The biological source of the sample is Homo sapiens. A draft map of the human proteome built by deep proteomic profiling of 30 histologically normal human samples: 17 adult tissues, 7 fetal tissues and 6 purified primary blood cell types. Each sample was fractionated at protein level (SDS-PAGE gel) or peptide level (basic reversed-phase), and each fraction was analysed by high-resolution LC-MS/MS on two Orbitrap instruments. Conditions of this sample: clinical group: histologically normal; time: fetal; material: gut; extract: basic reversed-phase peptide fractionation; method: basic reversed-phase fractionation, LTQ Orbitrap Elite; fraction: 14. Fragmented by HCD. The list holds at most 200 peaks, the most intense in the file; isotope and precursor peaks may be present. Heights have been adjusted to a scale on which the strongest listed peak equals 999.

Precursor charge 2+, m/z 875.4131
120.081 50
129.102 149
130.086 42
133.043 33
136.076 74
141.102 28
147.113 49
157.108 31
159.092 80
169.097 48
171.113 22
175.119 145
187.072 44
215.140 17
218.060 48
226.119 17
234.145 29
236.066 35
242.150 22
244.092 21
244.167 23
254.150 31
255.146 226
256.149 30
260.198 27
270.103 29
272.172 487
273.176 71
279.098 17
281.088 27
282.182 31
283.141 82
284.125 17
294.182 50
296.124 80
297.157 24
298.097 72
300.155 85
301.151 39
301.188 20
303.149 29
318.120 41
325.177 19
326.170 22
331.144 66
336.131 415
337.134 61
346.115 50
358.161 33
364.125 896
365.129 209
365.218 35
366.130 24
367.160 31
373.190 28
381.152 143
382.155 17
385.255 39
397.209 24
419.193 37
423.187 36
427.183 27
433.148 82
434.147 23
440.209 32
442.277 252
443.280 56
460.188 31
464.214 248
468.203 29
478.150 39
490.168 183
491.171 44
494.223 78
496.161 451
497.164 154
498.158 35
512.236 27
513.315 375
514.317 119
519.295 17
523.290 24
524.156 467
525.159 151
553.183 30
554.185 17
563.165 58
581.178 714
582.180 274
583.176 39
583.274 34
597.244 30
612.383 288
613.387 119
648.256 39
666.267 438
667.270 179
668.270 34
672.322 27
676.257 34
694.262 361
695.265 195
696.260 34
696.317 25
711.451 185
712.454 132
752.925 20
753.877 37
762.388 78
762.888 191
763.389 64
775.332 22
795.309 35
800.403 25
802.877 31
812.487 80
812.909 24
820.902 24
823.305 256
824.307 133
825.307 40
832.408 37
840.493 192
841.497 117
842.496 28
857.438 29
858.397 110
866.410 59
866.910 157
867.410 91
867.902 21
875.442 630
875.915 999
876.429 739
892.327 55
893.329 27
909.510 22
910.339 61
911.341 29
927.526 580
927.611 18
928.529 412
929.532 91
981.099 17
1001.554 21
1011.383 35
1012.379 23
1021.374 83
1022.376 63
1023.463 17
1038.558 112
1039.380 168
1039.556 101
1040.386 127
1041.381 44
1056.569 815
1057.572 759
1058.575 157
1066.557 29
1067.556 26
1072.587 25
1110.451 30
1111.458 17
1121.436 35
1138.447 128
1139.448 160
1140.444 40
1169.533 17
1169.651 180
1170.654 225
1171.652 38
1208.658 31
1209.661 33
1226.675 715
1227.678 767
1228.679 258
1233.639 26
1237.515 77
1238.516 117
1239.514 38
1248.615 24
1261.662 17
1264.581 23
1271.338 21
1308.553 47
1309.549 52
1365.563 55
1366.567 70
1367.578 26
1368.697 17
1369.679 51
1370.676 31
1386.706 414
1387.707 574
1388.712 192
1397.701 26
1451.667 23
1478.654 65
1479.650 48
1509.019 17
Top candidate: (-17.03)-QDHC(+57.02)GIESEVVAGIPR
Certainty: 0.99
PTMs: cyclisation to pyroglutamate on the N-terminus and carbamidomethylation on C4; Molecular formula: C73H116N22O26S; Calculated monoisotopic mass: 1748.8152 Da; Backbone bonds with an ion: 14 of 15; Protein: Cathepsin B (CTSB, P07858); Organism: Homo sapiens; Measured neutral mass: 1748.812 Da; Residues whose order the peaks leave open: Q1-D2
Marked peaks: 175.119 is y1; 272.172 is y2; 385.255 is y3; 442.277 is y4; 513.315 is y5; 612.383 is y6; 711.451 is y7; 840.493 is y8; 927.526 is y9; 1056.569 is y10; 1169.651 is y11; 1226.675 is y12; 1386.706 is y13; 762.388 is y14^2; 364.125 is b3; 524.156 is b4; 581.178 is b5; 694.262 is b6; 823.305 is b7; 910.339 is b8; 1039.380 is b9; 1138.447 is b10; 1237.515 is b11; 1308.553 is b12; 1365.563 is b13; 1478.654 is b14; 157.108 is y1-H2O; 255.146 is y2-NH3; 909.510 is y9-H2O; 1038.558 is y10-H2O; 1208.658 is y12-H2O; 1368.697 is y13-H2O; 1369.679 is y13-NH3; 753.877 is y14-NH3^2; 346.115 is b3-H2O; 563.165 is b5-H2O; 676.257 is b6-H2O; 892.327 is b8-H2O; 1021.374 is b9-H2O; 336.131 is a3; 496.161 is a4; 553.183 is a5; 666.267 is a6; 795.309 is a7; 1011.383 is a9; 1110.451 is a10; 866.410 is precursor-H2O^2; 866.910 is precursor-NH3^2; 171.113 is internal GI; 218.060 is internal C(+57.02)G; 242.150 is internal AGI; 270.103 is internal HC(+57.02)-CO; 298.097 is internal HC(+57.02); 300.155 is internal GIE; 331.144 is internal C(+57.02)GI; 460.188 is internal C(+57.02)GIE; 468.203 is internal HC(+57.02)GI; 133.043 is imm(C(cam)); 256.149 is y2-NH3 iso1; 273.176 is y2 iso1; 337.134 is a3 iso1; 365.129 is b3 iso1; 366.130 is b3 iso2; 443.280 is y4 iso1; 497.164 is a4 iso1; 514.317 is y5 iso1; 525.159 is b4 iso1; 554.185 is a5 iso1; 582.180 is b5 iso1; 613.387 is y6 iso1; 667.270 is a6 iso1; 668.270 is a6 iso2; 695.265 is b6 iso1; 712.454 is y7 iso1; 824.307 is b7 iso1; 825.307 is b7 iso2; 841.497 is y8 iso1; 842.496 is y8 iso2; 867.410 is precursor-NH3^2 iso1; 893.329 is b8-H2O iso1; 911.341 is b8 iso1; 928.529 is y9 iso1; 929.532 is y9 iso2; 1012.379 is a9 iso1; 1022.376 is b9-H2O iso1; 1039.556 is y10-H2O iso1; 1040.386 is b9 iso1; 1041.381 is b9 iso2; 1057.572 is y10 iso1; 1058.575 is y10 iso2; 1111.458 is a10 iso1; 1139.448 is b10 iso1; 1140.444 is b10 iso2; 1170.654 is y11 iso1; 1171.652 is y11 iso2; 1209.661 is y12-H2O iso1; 1227.678 is y12 iso1; 1228.679 is y12 iso2; 1238.516 is b11 iso1; 1239.514 is b11 iso2; 1309.549 is b12 iso1; 1366.567 is b13 iso1; 1367.578 is b13 iso2; 1370.676 is y13-NH3 iso1; 1387.707 is y13 iso1; 1388.712 is y13 iso2; 1479.650 is b14 iso1